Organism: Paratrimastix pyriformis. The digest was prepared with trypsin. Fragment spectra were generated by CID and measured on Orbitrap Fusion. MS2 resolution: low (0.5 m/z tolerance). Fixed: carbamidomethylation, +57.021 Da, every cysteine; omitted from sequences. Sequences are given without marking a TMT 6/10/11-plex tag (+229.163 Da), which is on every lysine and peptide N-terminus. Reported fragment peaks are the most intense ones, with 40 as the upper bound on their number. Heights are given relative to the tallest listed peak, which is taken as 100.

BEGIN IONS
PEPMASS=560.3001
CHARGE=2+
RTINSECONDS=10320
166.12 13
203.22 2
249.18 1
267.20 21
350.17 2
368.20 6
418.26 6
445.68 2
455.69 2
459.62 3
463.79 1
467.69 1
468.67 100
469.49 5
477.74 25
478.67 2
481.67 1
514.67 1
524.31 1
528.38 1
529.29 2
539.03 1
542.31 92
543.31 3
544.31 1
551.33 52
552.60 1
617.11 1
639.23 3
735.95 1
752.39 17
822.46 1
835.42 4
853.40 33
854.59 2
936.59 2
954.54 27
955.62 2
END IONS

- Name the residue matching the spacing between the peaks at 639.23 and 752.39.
  Observed difference: 113.16. Matching residue: leucine or isoleucine (L/I). Residue mass: 113.08.

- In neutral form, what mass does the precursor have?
  Applying (m/z − 1.00728) × 2 yields 1118.586 Da.

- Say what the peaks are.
  y1: 166.12
y2: 267.20
y3: 368.20
b3: 639.23
b4: 752.39
b5: 853.40
b6: 954.54
b5-H2O: 835.42
parent-H2O 2+: 551.33
b5 isotope: 854.59
b6 isotope: 955.62

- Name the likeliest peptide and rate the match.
  #1 FFDITTF - 99%

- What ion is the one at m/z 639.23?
  The ion b3 accounts for m/z 639.23: the first 3 residues (FFD), charge 1+.

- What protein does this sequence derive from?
  NAD P-binding protein (PAPYR_527, A0ABQ8UTU0), residues 269 to 275.